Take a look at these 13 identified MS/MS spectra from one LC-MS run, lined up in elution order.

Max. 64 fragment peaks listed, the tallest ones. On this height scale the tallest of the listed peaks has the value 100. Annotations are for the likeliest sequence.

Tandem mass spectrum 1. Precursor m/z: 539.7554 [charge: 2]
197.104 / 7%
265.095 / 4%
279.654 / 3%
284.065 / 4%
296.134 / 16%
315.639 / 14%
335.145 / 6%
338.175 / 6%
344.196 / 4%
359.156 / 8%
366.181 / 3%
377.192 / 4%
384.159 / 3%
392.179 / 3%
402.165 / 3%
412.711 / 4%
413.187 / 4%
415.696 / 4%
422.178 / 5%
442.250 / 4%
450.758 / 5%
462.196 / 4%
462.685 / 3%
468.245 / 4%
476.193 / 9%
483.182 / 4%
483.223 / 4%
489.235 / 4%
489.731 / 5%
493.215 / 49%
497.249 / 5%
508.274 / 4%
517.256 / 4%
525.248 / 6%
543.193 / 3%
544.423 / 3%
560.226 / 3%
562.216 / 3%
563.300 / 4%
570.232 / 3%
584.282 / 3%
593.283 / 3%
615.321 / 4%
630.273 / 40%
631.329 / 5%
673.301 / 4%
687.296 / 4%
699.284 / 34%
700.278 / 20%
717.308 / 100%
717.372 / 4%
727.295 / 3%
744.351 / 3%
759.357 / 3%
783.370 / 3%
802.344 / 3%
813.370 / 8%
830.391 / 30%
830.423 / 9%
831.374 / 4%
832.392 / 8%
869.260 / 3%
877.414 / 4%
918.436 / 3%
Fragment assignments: 335.145 = y2, 422.178 = y3, 493.215 = y4, 630.273 = y5, 315.639 = y5++, 717.308 = y6, 359.156 = y6++, 830.391 = y7, 415.696 = y7++, 489.235 = y8++, 744.351 = b7, 476.193 = y4-NH3, 699.284 = y6-H2O, 700.278 = y6-NH3, 813.370 = y7-NH3, 344.196 = b3-H2O, 296.134 = internal SHA
Proposed peptide: TFLSHASC(cam)R, 99%

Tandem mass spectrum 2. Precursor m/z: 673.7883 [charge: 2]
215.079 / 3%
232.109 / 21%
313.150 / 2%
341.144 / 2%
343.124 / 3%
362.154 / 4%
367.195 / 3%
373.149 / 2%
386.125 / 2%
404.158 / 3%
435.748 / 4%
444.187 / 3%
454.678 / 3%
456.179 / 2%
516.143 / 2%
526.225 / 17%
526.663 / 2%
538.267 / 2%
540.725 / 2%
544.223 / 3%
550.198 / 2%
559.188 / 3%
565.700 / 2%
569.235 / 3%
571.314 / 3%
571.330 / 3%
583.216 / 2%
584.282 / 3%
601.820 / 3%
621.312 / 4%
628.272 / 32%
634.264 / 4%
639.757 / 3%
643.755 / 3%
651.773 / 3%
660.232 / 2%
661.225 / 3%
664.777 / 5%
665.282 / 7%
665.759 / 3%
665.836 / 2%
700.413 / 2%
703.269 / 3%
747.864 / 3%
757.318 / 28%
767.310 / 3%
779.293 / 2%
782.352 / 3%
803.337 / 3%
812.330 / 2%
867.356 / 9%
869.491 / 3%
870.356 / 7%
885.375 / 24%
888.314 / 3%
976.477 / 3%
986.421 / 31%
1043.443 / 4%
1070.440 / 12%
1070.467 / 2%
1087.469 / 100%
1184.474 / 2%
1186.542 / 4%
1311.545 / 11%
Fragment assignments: 367.195 = y3, 628.272 = y5, 757.318 = y6, 885.375 = y7, 986.421 = y8, 1087.469 = y9, 1186.542 = y10, 867.356 = y7-H2O, 1070.440 = y9-NH3, 444.187 = b4-H2O, 232.109 = a2, 664.777 = precursor-H2O++, 665.282 = precursor-NH3++
Proposed peptide: C(cam)VTTQETC(cam)GYK, 99%

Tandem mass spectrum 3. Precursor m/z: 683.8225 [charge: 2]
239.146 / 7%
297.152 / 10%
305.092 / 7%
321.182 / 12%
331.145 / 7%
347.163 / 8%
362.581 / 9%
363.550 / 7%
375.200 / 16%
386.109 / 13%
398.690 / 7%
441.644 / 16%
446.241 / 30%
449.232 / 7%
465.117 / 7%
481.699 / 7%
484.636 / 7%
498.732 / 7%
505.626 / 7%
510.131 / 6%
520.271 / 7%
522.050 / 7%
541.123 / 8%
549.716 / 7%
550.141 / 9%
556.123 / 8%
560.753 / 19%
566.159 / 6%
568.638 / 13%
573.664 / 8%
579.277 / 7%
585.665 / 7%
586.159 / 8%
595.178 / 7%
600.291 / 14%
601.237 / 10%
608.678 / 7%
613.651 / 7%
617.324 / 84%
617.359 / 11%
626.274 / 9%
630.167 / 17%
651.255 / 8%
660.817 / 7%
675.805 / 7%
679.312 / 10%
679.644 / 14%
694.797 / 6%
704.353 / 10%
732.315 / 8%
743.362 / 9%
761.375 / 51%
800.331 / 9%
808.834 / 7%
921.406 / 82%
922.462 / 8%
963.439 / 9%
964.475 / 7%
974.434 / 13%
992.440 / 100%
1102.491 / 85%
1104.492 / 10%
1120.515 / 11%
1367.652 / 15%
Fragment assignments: 449.232 = y4, 520.271 = y5, 617.324 = y6, 704.353 = y7, 761.375 = y8, 921.406 = y9, 992.440 = y10, 560.753 = y11++, 375.200 = b3, 446.241 = b4, 600.291 = y6-NH3, 743.362 = y8-H2O, 974.434 = y10-H2O, 1102.491 = y11-H2O, 732.315 = b7-H2O, 297.152 = internal PAQ, 305.092 = internal C(cam)GS
Proposed peptide: VFQAC(cam)GSPAQSSK, 99%

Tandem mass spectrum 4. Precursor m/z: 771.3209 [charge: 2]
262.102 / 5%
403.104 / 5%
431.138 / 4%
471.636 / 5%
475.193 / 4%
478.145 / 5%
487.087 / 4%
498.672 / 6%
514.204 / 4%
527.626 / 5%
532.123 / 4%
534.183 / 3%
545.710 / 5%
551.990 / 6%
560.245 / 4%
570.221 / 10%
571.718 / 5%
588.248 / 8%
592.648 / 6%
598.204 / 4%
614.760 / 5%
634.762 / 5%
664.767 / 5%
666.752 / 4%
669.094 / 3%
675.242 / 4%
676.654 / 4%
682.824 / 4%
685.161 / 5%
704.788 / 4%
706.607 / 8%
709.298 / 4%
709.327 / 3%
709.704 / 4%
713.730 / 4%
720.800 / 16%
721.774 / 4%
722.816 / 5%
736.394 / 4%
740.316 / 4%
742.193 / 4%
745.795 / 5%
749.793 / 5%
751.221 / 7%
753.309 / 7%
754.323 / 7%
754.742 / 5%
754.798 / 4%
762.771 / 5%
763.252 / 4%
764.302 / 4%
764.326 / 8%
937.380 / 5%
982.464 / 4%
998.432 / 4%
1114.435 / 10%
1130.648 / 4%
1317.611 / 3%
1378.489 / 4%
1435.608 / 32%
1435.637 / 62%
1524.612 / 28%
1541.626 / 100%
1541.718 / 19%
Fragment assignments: 1114.435 = y9, 720.800 = y12++, 588.248 = b5, 937.380 = y8-NH3, 1378.489 = b12-NH3, 1541.626 = precursor
Proposed peptide: TPTQC(cam)PDSSNFC(cam)K, 90%

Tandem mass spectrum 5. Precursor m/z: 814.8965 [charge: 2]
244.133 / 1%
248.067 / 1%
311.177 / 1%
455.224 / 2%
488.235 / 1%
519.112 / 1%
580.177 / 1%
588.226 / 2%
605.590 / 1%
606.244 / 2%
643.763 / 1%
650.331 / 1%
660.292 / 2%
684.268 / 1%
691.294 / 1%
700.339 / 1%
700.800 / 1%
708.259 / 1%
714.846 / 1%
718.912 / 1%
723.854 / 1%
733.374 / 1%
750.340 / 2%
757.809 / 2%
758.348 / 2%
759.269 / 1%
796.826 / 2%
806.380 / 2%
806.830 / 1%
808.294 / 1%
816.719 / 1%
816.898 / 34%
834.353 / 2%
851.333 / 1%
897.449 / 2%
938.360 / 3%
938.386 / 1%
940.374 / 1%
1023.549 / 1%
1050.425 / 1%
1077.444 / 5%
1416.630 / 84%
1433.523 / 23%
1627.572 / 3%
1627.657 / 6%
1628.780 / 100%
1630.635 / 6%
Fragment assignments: 606.244 = y6, 834.353 = y8, 1077.444 = y10, 660.292 = y12++, 1416.630 = y13, 758.348 = y14++, 1023.549 = b9, 588.226 = y6-H2O, 806.380 = precursor-NH3++, 1628.780 = precursor, 455.224 = internal PNKD
Proposed peptide: LVPNKDQLDSDGDGR, 90%

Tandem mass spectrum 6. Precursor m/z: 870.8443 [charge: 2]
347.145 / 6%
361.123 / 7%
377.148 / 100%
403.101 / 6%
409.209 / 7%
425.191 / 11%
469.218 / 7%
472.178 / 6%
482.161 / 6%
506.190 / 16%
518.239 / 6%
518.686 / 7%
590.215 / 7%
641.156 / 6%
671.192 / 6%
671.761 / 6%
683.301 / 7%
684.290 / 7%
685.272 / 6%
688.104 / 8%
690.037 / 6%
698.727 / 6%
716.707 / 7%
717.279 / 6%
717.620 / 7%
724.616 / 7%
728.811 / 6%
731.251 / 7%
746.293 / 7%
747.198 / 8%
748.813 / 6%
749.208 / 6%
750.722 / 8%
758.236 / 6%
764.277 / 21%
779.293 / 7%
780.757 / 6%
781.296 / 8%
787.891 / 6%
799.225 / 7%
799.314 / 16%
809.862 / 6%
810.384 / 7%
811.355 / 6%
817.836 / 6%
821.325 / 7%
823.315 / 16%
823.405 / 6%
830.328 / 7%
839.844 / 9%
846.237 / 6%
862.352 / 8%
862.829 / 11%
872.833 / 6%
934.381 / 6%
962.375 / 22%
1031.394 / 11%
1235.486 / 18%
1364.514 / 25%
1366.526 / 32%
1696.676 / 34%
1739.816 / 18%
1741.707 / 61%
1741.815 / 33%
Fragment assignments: 377.148 = y3, 506.190 = y4, 779.293 = y6, 685.272 = b6, 799.314 = b7, 962.375 = b8, 1235.486 = b10, 781.296 = b7-H2O, 1031.394 = b9-H2O, 934.381 = a8
Proposed peptide: HMSNTNNYSWEPNM(ox), 90%

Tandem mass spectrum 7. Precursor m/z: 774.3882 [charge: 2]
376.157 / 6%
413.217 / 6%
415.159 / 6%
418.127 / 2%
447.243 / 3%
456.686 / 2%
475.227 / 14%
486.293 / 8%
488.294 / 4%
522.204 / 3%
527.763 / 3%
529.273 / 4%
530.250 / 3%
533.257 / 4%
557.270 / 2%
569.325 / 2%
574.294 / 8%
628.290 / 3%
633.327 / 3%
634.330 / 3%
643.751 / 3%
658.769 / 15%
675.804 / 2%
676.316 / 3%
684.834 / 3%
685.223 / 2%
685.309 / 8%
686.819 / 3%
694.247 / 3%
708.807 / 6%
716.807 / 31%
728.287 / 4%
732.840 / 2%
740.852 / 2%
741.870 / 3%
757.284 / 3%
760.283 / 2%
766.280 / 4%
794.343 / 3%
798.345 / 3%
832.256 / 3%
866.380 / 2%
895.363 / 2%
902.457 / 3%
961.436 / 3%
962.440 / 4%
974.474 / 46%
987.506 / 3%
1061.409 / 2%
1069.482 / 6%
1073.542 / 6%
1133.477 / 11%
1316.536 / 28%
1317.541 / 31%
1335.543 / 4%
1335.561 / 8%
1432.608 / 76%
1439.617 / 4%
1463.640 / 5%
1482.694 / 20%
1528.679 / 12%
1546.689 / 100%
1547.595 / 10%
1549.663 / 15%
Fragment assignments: 974.474 = y8, 1073.542 = y9, 376.157 = b3, 475.227 = b4, 574.294 = b5, 557.270 = b5-NH3
Proposed peptide: NFNVVPAQNFNQR, 90%

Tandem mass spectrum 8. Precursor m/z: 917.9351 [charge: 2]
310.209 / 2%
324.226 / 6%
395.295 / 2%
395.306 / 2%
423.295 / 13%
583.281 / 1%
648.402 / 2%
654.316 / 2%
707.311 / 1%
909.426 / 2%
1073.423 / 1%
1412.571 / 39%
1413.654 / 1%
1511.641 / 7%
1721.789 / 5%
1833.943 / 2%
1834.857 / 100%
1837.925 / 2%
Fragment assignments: 583.281 = y5, 654.316 = y6, 1412.571 = y12, 1511.641 = y13, 1721.789 = y15, 324.226 = b3, 423.295 = b4, 648.402 = b6, 909.426 = precursor-NH3++, 1834.857 = precursor, 310.209 = internal PIV
Proposed peptide: LPIVPQDEC(cam)EASYASR, 90%

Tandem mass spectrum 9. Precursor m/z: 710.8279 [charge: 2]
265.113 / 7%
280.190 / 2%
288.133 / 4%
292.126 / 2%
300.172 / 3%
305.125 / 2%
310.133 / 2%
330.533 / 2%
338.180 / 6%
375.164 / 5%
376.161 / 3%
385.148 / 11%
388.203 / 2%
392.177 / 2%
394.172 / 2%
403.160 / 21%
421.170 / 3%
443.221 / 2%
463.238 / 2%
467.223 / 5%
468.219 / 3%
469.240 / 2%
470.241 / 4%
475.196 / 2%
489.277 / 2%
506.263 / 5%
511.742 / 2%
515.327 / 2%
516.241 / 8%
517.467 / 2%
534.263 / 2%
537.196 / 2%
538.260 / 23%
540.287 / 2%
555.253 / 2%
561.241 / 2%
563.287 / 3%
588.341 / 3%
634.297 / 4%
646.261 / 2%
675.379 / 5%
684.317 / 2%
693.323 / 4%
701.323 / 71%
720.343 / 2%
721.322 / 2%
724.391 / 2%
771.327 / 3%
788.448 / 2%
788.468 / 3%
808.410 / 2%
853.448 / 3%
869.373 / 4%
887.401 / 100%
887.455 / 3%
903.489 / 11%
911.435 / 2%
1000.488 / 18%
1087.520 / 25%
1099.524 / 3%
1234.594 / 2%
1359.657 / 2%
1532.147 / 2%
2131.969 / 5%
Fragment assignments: 338.180 = y2, 467.223 = y3, 538.260 = y4, 701.323 = y5, 887.401 = y6, 1000.488 = y7, 1087.520 = y8, 1234.594 = y9, 421.170 = b4, 720.343 = b6, 403.160 = b4-H2O, 516.241 = b5-H2O, 292.126 = internal GFS, 300.172 = internal IW
Proposed peptide: EGFSIWYAEYR, 99%

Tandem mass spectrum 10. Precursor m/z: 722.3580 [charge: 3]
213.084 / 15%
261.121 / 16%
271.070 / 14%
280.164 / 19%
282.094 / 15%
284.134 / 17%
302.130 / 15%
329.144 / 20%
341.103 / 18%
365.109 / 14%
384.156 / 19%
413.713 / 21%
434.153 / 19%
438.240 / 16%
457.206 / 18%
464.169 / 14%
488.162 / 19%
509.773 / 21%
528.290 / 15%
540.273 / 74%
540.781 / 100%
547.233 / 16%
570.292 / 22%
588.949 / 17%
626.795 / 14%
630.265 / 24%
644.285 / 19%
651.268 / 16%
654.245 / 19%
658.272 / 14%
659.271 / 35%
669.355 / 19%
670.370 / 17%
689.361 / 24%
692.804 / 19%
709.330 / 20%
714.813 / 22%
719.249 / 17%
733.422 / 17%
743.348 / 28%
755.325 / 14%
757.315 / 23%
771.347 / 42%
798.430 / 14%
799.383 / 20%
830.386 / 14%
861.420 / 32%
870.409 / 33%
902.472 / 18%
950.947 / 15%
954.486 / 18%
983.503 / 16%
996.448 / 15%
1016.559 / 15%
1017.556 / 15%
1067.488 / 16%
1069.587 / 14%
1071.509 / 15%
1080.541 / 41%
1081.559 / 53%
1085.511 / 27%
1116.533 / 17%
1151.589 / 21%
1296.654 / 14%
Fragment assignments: 570.292 = y4, 669.355 = y5, 983.503 = y7, 1080.541 = y8, 540.781 = y8++, 1151.589 = y9, 771.347 = b8, 870.409 = b9, 1085.511 = b12, 733.422 = y6-CH4SO, 689.361 = y12-NH3++, 996.448 = b11-H2O, 1067.488 = b12-H2O, 743.348 = a8, 329.144 = internal VGGD
Proposed peptide: IVGGDEAEVGSAPWQVM(ox)LYK, 90%

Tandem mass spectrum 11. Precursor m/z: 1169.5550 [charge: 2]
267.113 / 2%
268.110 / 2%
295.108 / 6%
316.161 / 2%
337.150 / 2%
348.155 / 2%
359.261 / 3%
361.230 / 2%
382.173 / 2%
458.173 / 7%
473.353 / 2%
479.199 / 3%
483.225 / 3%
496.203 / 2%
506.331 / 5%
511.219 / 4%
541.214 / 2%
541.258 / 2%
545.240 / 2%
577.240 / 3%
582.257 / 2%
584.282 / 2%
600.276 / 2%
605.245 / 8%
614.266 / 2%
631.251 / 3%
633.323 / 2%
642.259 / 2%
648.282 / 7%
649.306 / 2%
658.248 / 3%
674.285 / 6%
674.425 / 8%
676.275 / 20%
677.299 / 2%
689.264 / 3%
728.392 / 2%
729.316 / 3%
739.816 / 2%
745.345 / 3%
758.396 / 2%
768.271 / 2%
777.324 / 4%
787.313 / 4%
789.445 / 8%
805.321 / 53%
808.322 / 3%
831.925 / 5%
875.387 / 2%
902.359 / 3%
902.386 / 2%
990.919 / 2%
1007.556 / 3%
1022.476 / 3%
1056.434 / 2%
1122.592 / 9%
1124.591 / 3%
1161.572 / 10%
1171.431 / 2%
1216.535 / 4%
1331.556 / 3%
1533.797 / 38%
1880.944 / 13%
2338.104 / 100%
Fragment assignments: 359.261 = y3, 506.331 = y4, 674.425 = y6, 789.445 = y7, 1007.556 = y9, 1122.592 = y10, 1533.797 = y14, 831.925 = y15++, 1880.944 = y17, 295.108 = b2, 458.173 = b3, 605.245 = b4, 676.275 = b5, 805.321 = b6, 902.386 = b7, 1216.535 = b10, 1331.556 = b11, 758.396 = y14-H2O++, 787.313 = b6-H2O, 267.113 = a2, 648.282 = a5, 777.324 = a6, 2338.104 = precursor, 348.155 = internal FAE, 382.173 = internal YFA, 511.219 = internal YFAE, 545.240 = internal YYFA
Proposed peptide: MYYFAEPQSVDFADPAFLVK, 99%

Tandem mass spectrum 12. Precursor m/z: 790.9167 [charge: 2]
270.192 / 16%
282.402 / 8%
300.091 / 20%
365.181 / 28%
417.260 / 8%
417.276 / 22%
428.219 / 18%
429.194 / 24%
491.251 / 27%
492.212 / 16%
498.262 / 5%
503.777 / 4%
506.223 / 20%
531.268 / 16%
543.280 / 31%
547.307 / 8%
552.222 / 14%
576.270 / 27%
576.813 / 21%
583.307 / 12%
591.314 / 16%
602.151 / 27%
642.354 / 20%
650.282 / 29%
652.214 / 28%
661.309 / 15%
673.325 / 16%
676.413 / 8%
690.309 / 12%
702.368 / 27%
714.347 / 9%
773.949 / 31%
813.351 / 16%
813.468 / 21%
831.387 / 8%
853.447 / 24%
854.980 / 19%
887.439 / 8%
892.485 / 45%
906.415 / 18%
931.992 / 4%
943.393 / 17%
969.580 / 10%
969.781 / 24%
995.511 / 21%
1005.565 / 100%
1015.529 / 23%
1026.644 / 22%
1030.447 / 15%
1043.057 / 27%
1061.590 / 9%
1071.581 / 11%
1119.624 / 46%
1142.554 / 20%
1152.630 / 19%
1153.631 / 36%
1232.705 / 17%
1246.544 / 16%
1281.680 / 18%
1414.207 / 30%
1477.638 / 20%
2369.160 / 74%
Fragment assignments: 676.413 = y5, 892.485 = y7, 1005.565 = y8, 1152.630 = y9, 576.813 = y9++, 1281.680 = y10, 429.194 = b4, 576.270 = b5, 270.192 = y2-H2O
Proposed peptide: IGEEFLTDLFQLR, 90%

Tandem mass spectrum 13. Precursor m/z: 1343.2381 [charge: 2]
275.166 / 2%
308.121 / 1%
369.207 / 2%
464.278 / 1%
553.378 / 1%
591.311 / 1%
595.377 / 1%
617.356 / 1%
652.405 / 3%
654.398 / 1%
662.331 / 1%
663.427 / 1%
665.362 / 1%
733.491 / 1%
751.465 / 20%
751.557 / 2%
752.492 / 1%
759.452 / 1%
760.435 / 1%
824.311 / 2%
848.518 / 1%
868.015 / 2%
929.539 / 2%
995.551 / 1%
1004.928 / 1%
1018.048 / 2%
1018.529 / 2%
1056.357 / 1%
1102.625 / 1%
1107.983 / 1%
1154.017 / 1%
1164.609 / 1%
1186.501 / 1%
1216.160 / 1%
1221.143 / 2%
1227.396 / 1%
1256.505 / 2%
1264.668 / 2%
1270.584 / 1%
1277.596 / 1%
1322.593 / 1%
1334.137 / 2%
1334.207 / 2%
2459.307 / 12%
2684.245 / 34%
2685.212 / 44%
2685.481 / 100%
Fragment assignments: 617.356 = y6, 929.539 = y10, 1264.668 = y13, 2459.307 = y25, 595.377 = b6, 652.405 = b7, 751.465 = b8, 848.518 = b9, 1221.143 = y25-H2O++, 2685.481 = precursor
Proposed peptide: ILPTAVGVPMELSLYTAAVAAASVNVK, 90%

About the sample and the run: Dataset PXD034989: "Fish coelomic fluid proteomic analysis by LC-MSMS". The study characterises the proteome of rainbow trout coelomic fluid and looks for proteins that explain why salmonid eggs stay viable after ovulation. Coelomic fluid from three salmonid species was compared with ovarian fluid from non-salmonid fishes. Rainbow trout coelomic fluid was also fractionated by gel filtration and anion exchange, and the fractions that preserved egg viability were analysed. Whole fluids stacked on NuPAGE gel and in-gel trypsin digested; HPLC fractions digested in solution. nanoLC on Aurora C18 column with 120 min (fluids) or 40 min (fractions) gradient, timsTOF Pro PASEF DDA. Enzyme: trypsin. Measured on timsTOF Pro.